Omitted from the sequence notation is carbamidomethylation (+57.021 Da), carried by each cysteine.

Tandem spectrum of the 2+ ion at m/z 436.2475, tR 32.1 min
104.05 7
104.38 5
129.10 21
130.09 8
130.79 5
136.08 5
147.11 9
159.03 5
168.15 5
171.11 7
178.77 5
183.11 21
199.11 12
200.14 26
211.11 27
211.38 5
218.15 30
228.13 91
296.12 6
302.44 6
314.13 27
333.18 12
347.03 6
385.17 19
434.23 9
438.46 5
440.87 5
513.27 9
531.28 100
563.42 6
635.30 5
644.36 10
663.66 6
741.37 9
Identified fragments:
531.28 → y5
228.13 → b2
218.15 → y2
211.11 → b2-NH3
314.13 → PTD internal
200.14 → a2
129.10 → y1-H2O
385.17 → PTDA internal
333.18 → y3
199.11 → PT internal
644.36 → y6
741.37 → y7-NH3
434.23 → y4
147.11 → y1
513.27 → y5-H2O
130.09 → y1-NH3
171.11 → PT-CO internal
296.12 → PTD-H2O internal
Candidates:
#1 INIPTDAK | 0.99
Monoisotopic mass: 870.4811 Da
Explained intensity: 81%
Bonds covered: 6 of 7
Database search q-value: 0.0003

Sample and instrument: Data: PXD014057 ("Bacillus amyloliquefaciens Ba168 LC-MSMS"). Sample organism: Bacillus amyloliquefaciens. Sample conditions: strain: Ba168 (CGMCC 6462); material: culture supernatant proteins; medium: inorganic nitrogen medium (glucose, ammonium sulfate); time: 72 h; extract: ammonium sulfate precipitate, tryptic digest. Protease used: trypsin. The mass spectrometer used for acquisition was Q Exactive.